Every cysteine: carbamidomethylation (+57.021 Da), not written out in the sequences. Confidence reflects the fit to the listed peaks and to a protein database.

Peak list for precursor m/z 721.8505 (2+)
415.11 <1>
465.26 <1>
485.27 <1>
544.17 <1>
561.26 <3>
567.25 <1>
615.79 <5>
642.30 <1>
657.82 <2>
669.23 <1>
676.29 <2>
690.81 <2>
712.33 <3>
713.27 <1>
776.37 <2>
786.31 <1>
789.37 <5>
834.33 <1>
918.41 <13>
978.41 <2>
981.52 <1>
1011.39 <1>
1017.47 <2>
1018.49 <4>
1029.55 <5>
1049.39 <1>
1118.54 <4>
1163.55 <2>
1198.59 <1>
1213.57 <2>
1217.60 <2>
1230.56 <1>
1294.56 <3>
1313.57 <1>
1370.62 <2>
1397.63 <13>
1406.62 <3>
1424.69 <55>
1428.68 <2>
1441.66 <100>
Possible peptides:
- QPVTVELDEEGAR, very likely, 90%
Mods: none
Mass error: -12.8 ppm
Intensity explained: 13%
Backbone bonds with an ion: 8 of 12
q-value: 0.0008
From protein: Septin-type G domain-containing protein (PDIGIT_LOCUS3122, A0A9W4U9E9)
Termini: one end was not made by the enzyme
Ions assigned: y8 918.41, y7 789.37, y10 1118.54, y5 561.26, y6 676.29, y9 1017.47, y12 2+ 657.82, y11 1217.60

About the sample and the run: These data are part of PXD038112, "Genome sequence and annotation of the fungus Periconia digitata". The sample material stems from Periconia digitata. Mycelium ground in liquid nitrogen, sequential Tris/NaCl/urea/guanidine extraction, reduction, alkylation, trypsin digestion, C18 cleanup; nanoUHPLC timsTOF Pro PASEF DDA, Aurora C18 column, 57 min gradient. Recorded for this sample: strain: Y3 (CNCM I-4278); material: mycelium. Proteolytic enzyme: trypsin. For these measurements the instrument was timsTOF Pro.